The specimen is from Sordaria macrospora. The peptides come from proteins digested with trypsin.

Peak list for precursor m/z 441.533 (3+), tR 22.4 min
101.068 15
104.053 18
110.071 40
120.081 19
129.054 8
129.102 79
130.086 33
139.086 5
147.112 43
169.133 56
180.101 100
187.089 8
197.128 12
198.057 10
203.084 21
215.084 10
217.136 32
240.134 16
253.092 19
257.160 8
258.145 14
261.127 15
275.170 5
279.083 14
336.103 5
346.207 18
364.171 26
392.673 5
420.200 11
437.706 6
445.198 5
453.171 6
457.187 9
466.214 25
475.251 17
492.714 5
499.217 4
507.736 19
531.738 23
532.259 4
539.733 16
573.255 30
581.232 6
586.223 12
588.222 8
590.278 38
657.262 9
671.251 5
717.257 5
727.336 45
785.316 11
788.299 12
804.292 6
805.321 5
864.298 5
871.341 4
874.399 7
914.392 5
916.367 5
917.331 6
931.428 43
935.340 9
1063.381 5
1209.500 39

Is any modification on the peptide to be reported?
Yes: oxidation on M2.

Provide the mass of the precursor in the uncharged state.
1321.577 Da, i.e. (m/z − 1.00728) × 3.

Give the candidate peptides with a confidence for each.
LM[+15.9949]MGFHDEAQK, probability 95%; alternatively LMM[+15.9949]GFHDEAQK, probability 5%

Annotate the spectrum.
- 129.102: y1-H2O
- 727.336: y6
- 147.112: y1
- 931.428: y8
- 110.071: H immonium
- 1209.500: y10
- 590.278: y5
- 130.086: y1-NH3
- 573.255: y5-NH3
- 364.171: y6++
- 466.214: y8++
- 531.738: y9++
- 253.092: internal HD
- 120.081: F immonium
- 346.207: y3
- 104.053: M immonium
- 475.251: y4
- 261.127: b2
- 279.083: internal M[+15.9949]M
- 258.145: y2-NH3
- 197.128: b2-CH4SO
- 420.200: precursor-CH4SO+++
- 257.160: y2-H2O
- 874.399: y7
- 437.706: y7++
- 453.171: internal HDEA
- 336.103: internal M[+15.9949]MG
- 275.170: y2
- 914.392: y8-NH3
- 532.259: b5-CH4SO

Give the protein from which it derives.
V-type proton ATPase catalytic subunit A (SMACR_07533, A0A8S8ZUJ3), residues 762 to 772.